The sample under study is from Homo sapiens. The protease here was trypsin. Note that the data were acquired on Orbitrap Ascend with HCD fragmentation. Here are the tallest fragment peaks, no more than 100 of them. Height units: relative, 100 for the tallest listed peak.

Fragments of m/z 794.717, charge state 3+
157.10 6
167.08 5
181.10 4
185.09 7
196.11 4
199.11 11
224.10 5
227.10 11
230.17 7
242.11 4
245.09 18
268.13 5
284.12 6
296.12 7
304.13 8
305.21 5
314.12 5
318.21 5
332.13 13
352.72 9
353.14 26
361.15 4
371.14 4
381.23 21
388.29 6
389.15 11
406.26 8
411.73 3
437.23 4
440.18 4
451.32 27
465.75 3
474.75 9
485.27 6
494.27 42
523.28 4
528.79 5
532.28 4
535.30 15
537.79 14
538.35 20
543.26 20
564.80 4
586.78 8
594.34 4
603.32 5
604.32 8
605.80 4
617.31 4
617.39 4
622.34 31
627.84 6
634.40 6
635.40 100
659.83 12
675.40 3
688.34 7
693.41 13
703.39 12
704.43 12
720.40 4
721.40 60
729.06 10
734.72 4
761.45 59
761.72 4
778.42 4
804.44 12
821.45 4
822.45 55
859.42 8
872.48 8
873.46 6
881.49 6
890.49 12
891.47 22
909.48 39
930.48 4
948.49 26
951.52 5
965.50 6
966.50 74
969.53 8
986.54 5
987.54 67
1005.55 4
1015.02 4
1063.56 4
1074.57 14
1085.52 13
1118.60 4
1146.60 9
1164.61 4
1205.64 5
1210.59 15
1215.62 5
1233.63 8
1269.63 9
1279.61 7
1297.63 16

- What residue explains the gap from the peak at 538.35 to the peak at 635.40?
  Difference 97.05, in line with proline (P) (residue mass 97.05).

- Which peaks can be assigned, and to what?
  157.10 internal-SP-CO; 167.08 internal-SP-H2O; 185.09 internal-SP; 199.11 internal-PE-CO; 224.10 internal-SGP-H2O; 227.10 internal-PE; 242.11 internal-SGP; 245.09 internal-PM(+15.99); 284.12 internal-PEG; 305.21 intact tag; 314.12 internal-PM(+15.99)S-H2O; 318.21 y(3)^2+; 332.13 internal-PM(+15.99)S; 352.72 y(4)-H3PO4^2+; 381.23 y(5)-H3PO4^2+; 389.15 internal-SGPM(+15.99); 406.26 b(1); 451.32 y(1); 494.27 y(7)-H3PO4^2+; 535.30 b(2); 537.79 y(8)-H3PO4^2+; 538.35 y(2); 543.26 y(7)^2+; 586.78 y(8)^2+; 594.34 a(3); 604.32 b(3)-H2O; 617.39 y(3)-H2O; 622.34 b(3); 635.40 y(3); 659.83 y(10)-H3PO4^2+; 688.34 y(11)-H3PO4^2+; 693.41 a(4); 703.39 b(4)-H2O; 704.43 y(4)-H3PO4; 721.40 b(4); 761.45 y(5)-H3PO4; 804.44 b(5)-H2O; 822.45 b(5); 859.42 y(5); 881.49 a(6); 890.49 y(6)-H3PO4; 891.47 b(6)-H2O; 909.48 b(6); 948.49 b(7)-H2O; 966.50 b(7); 987.54 y(7)-H3PO4; 1063.56 b(8); 1074.57 y(8)-H3PO4; 1085.52 y(7); 1146.60 b(9)-CH4SO; 1210.59 b(9); 1233.63 b(10)-CH4SO; 1269.63 a(10); 1279.61 b(10)-H2O; 1297.63 b(10)

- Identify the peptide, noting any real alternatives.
  (+304.21)-TESVTSGPM(+15.99)SPEGS(+79.97)PSK(+304.21), 99%

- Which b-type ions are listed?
  b1, b2, b3, b4, b5, b6, b7, b8, b9 and b10.

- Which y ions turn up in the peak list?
  y1, y2, y3, y5, y7 and y8.

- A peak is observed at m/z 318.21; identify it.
  m/z 318.21 is labelled y(3)^2+, which refers to the last 3 residues (PSK), charge 2+.